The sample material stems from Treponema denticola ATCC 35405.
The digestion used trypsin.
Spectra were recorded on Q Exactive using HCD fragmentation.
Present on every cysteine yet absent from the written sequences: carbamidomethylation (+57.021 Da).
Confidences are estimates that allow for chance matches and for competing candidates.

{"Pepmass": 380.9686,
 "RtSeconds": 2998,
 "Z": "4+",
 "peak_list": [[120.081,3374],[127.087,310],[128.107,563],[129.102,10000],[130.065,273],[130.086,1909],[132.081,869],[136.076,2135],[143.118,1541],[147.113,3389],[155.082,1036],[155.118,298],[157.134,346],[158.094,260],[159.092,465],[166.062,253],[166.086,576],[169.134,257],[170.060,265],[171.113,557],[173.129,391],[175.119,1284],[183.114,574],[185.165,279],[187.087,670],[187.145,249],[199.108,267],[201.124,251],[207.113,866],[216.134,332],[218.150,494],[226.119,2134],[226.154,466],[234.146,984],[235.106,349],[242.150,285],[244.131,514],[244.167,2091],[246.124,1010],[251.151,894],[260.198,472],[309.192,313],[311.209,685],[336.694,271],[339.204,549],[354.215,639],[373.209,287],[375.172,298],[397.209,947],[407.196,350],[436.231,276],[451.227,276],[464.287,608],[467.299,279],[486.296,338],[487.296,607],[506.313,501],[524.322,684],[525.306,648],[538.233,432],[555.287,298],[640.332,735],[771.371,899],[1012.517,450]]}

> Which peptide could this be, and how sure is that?
IGLKPGAIMDKYSK
Certainty: very strong, 99%
Other candidates: -

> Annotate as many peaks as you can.
129.102 y1-18, 130.086 y1-17, 136.076 Y immonium, 143.118 a2, 147.113 y1, 171.113 b2, 199.108 y3(2+), 216.134 y2-18, 226.119 int PGA, 234.146 y2, 242.150 int GAI, 339.204 int PGAI, 354.215 int KPGA, 375.172 int MDK, 397.209 y3, 407.196 int DKY, 525.306 y4, 538.233 int MDKY, 555.287 y10(2+), 640.332 y5, 771.371 y6, 1012.517 y9